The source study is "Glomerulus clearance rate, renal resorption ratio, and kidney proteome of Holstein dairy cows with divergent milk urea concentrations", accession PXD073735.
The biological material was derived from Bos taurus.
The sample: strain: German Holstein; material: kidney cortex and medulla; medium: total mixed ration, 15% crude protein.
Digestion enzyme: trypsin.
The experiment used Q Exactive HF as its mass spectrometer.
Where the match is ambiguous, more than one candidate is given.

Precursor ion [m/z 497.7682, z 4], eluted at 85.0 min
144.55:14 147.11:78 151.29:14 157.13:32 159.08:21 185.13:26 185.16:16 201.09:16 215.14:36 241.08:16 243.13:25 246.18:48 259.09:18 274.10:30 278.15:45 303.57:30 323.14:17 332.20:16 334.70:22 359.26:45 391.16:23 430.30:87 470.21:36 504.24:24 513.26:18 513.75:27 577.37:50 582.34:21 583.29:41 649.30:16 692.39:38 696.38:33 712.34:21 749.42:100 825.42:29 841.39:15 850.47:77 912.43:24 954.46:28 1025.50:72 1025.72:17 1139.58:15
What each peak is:
147.11: y1 +K
246.18: y2 +V
359.26: y3 +L
430.30: y4 +A
577.37: y5 +F
692.39: y6 +D
749.42: y7 +G
850.47: y8 +T
323.14: b3 +GQH
470.21: b4 +F
583.29: b5 +I
696.38: b6 +L
825.42: b7 +E
954.46: b8 +E
1025.50: b9 +A
513.26: b9++
504.24: b9-H2O++
157.13: internal-AI-CO
159.08: internal-TG
185.13: internal-AI
201.09: internal-EA
215.14: internal-IT
243.13: internal-LE
274.10: internal-TGD
332.20: internal-FAL
391.16: internal-GDFA
Top hit: GQHFILEEAITGDFALVK
Confidence: very strong
Calculated mass: 1987.0415 Da | Error: +1.1 ppm | Cleavages seen: 15 of 17 | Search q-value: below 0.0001 | Protein match: Succinyl-CoA:3-ketoacid-coenzyme A transferase (OXCT1, A0A3Q1LIX4) | Protein's organism: Bos taurus | Order not fixed by the main ion series: G1-H3